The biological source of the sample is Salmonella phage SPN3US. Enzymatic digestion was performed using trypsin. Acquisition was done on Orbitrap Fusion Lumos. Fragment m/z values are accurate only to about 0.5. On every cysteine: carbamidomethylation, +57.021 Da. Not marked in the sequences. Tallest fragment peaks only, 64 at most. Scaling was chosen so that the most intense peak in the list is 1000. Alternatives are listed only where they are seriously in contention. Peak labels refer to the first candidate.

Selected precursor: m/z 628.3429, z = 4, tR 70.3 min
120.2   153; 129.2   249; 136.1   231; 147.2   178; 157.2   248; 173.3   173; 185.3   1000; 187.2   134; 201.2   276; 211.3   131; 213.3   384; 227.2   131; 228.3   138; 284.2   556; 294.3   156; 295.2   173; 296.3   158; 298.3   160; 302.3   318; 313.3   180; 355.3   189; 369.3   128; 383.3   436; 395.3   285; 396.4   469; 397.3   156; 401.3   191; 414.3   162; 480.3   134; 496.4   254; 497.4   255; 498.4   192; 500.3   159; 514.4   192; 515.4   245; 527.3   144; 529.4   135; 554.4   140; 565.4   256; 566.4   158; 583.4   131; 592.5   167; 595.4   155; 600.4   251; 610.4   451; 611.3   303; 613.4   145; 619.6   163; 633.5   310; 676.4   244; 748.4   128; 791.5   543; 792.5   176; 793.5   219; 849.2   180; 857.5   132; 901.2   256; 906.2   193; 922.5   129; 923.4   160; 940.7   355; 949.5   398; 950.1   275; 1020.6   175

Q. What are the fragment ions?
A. {"120.2": "Imm-F", "147.2": "y1", "185.3": "a2", "213.3": "b2", "284.2": "b3", "294.3": "y2", "395.3": "y3", "396.4": "y7(2+)", "496.4": "b5-18", "514.4": "b5", "565.4": "y5", "595.4": "b6-18", "613.4": "b6", "633.5": "y17(3+)", "676.4": "y6-18", "791.5": "y7", "792.5": "y7 isotope", "793.5": "y14(2+)", "857.5": "y15(2+)", "901.2": "y16(2+)", "940.7": "y17-18(2+)", "949.5": "y17(2+)", "1020.6": "y9"}

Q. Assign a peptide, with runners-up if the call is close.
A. VIAETVPSQTTLHLTQPEAVTFK
Confidence: 99%
Lower-ranked matches: none